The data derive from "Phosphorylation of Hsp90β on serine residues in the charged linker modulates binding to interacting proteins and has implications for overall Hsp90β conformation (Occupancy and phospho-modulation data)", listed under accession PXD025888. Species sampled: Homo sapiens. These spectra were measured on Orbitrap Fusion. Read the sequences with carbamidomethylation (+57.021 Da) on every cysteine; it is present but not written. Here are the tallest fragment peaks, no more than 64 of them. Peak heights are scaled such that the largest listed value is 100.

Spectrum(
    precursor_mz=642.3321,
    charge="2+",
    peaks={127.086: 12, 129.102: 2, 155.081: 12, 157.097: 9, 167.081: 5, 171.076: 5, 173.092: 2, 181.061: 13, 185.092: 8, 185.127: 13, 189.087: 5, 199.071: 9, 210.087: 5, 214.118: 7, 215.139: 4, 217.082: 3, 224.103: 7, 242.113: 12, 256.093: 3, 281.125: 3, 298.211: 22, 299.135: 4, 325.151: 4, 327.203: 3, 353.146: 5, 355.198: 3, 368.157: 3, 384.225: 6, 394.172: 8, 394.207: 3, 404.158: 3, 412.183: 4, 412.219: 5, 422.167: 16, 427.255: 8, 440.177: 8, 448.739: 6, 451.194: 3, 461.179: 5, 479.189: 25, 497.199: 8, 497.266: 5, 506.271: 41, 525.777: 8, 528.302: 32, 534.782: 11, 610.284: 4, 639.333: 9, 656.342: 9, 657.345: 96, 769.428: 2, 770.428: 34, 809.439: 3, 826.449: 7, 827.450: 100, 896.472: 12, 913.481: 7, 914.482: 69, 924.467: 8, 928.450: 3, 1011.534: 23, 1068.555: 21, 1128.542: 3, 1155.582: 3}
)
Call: KPACGLCQLAR(+10)
How sure: very strong, 98%
Elemental formula: C46[13C]6H92N14[15N]4O15S2
Precursor error: -1.3 ppm
Explained intensity: 31%
Bonds covered: 5 of 10
Protein's organism: Homo sapiens
Observed mass: 1282.650 Da
What each peak is:
185.127  y1
657.345  y5
770.428  y6
827.450  y7
1155.582  y10